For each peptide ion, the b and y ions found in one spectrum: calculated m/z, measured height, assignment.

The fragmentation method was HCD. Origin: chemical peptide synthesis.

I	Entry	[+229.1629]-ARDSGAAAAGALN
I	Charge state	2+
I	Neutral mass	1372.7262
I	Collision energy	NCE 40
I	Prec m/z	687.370
#Peak m/z	Abund (%)	Ion
133.061	21.0	y1
246.145	12.0	y2
394.217	6.0	b6^2+
429.735	23.0	b7^2+
465.254	35.0	b8^2+
500.772	38.0	b9^2+
529.283	100.0	b10^2+
564.802	34.0	b11^2+
572.335	4.0	b3
787.426	3.0	b6
858.463	8.0	b7
929.500	10.0	b8
1000.537	4.0	b9
1057.559	15.0	b10
1128.596	11.0	b11

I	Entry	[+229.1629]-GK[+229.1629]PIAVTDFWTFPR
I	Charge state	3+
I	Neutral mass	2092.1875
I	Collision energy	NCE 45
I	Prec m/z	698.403
#Peak m/z	Abund (%)	Ion
175.119	31.0	y1
210.124	1.0	y3^2+
272.172	43.0	y2
287.192	23.0	b1
322.728	36.0	b2^2+
371.255	13.0	b3^2+
419.240	16.0	y3
427.797	59.0	b4^2+
463.315	62.0	b5^2+
512.850	24.0	b6^2+
520.288	16.0	y4
563.373	8.0	b7^2+
620.887	100.0	b8^2+
644.450	14.0	b2
694.421	8.0	b9^2+
706.367	10.0	y5
741.502	3.0	b3
853.436	46.0	y6
854.586	3.0	b4
925.624	6.0	b5
968.462	5.0	y7
1024.692	1.0	b6
1069.510	6.0	y8
1168.579	4.0	y9
1239.616	5.0	y10
1240.767	4.0	b8
1449.753	5.0	y12

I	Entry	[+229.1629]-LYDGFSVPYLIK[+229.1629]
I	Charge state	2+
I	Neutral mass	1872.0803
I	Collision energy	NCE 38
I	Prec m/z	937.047
#Peak m/z	Abund (%)	Ion
343.254	67.0	b1
376.276	100.0	y1
489.360	41.0	y2
506.318	21.0	b2
602.444	25.0	y3
621.345	76.0	b3
678.366	18.0	b4
765.507	6.0	y4
825.434	25.0	b5
862.560	86.0	y5
912.466	53.0	b6
961.628	6.0	y6
1011.535	33.0	b7
1048.660	6.0	y7
1108.588	2.0	b8
1195.729	2.0	y8
1252.750	8.0	y9
1271.651	7.0	b9
1367.777	3.0	y10
1384.735	4.0	b10
1497.819	2.0	b11
1530.841	3.0	y11

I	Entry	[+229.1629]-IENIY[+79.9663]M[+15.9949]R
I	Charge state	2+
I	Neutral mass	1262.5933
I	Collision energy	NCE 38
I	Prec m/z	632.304
#Peak m/z	Abund (%)	Ion
175.119	100.0	y1
343.254	52.0	b1
472.297	53.0	b2
586.340	76.0	b3
699.424	97.0	b4
792.311	4.0	y5
921.354	7.0	y6
942.453	43.0	b5
1089.489	9.0	b6

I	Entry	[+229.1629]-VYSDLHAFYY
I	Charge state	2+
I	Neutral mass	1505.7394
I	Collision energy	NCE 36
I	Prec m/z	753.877
#Peak m/z	Abund (%)	Ion
182.081	1.0	y1
329.239	6.0	b1
345.145	4.0	y2
472.756	55.0	b6^2+
492.302	3.0	b2
508.274	23.0	b7^2+
579.334	2.0	b3
581.808	2.0	b8^2+
694.361	80.0	b4
807.445	100.0	b5
944.504	4.0	b6
1015.541	1.0	b7

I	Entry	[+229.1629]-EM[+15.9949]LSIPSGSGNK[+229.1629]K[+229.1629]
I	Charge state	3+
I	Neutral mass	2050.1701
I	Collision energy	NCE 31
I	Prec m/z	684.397
#Peak m/z	Abund (%)	Ion
359.213	24.0	b1
367.270	5.0	y2^2+
376.276	12.0	y1
424.292	3.0	y3^2+
452.803	8.0	y4^2+
496.319	10.0	y5^2+
506.248	11.0	b2
524.829	9.0	y6^2+
616.872	100.0	y8^2+
619.332	8.0	b3
673.414	18.0	y9^2+
706.364	17.0	b4
716.930	21.0	y10^2+
773.472	11.0	y11^2+
819.448	27.0	b5
838.458	8.0	b12^2+
846.990	12.0	y12^2+
904.598	5.0	y4
1048.651	5.0	y6
1135.684	7.0	y7
1232.736	33.0	y8

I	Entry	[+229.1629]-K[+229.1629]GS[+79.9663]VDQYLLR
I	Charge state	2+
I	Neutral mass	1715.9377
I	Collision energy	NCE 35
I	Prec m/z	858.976
#Peak m/z	Abund (%)	Ion
175.119	55.0	y1
288.203	9.0	y2
401.287	9.0	y3
513.275	3.0	b5^2+
564.350	12.0	y4
587.428	24.0	b1
644.450	7.0	b2
658.836	5.0	b7^2+
692.409	100.0	y5
807.436	7.0	y6
906.504	11.0	y7
1025.543	6.0	b5

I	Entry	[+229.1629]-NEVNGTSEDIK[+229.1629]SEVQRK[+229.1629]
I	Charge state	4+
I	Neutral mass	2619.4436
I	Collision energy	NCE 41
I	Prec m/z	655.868
#Peak m/z	Abund (%)	Ion
266.692	2.0	y2^2+
330.721	2.0	y3^2+
344.213	35.0	b1
376.276	44.0	y1
380.256	33.0	y4^2+
444.777	2.0	y5^2+
444.950	2.0	y7^3+
473.256	100.0	b2
482.645	50.0	y8^3+
488.293	8.0	y6^2+
520.987	9.0	y9^3+
532.377	2.0	y2
564.002	2.0	y10^3+
572.324	46.0	b3
593.012	6.0	y11^3+
626.695	3.0	y12^3+
645.702	6.0	y13^3+
660.435	4.0	y3
666.922	7.0	y7^2+
683.716	6.0	y14^3+
686.367	26.0	b4
716.739	4.0	y15^3+
723.464	21.0	y8^2+
743.389	21.0	b5
749.066	4.0	b16^3+
759.504	6.0	y4
759.753	3.0	y16^3+
780.977	9.0	y9^2+
823.443	11.0	b11^2+
844.436	10.0	b6
845.499	7.0	y10^2+
866.960	2.0	b12^2+
888.546	4.0	y5
889.015	15.0	y11^2+
931.468	11.0	b7
939.538	5.0	y12^2+
968.049	13.0	y13^2+
975.578	10.0	y6
981.015	2.0	b14^2+
1025.071	14.0	y14^2+
1045.044	3.0	b15^2+
1060.511	6.0	b8
1074.605	4.0	y15^2+
1139.126	3.0	y16^2+
1175.538	21.0	b9

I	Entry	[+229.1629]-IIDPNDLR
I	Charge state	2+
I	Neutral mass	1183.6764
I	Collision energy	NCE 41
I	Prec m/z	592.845
#Peak m/z	Abund (%)	Ion
175.119	25.0	y1
288.203	100.0	y2
343.254	28.0	b1
403.230	2.0	y3
456.338	13.0	b2
571.365	61.0	b3
614.326	69.0	y5
668.418	2.0	b4
729.353	1.0	y6
782.461	2.0	b5
842.437	1.0	y7
897.488	9.0	b6

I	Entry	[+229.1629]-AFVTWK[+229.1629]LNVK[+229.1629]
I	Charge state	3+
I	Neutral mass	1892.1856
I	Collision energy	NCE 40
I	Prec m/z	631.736
#Peak m/z	Abund (%)	Ion
301.207	99.0	b1
376.276	93.0	y1
448.276	100.0	b2
475.344	39.0	y2
530.368	16.0	y5^2+
547.344	76.0	b3
589.387	74.0	y3
596.368	50.0	b6^2+
623.408	25.0	y6^2+
648.392	61.0	b4
652.910	20.0	b7^2+
673.932	35.0	y7^2+
702.471	79.0	y4
709.932	48.0	b8^2+
723.466	20.0	y8^2+
759.466	16.0	b9^2+
797.000	29.0	y9^2+
834.471	20.0	b5
1059.729	15.0	y5
1191.729	16.0	b6
1245.808	10.0	y6
1304.813	2.0	b7
1346.856	10.0	y7
1418.856	4.0	b8
1445.924	2.0	y8
1517.924	1.0	b9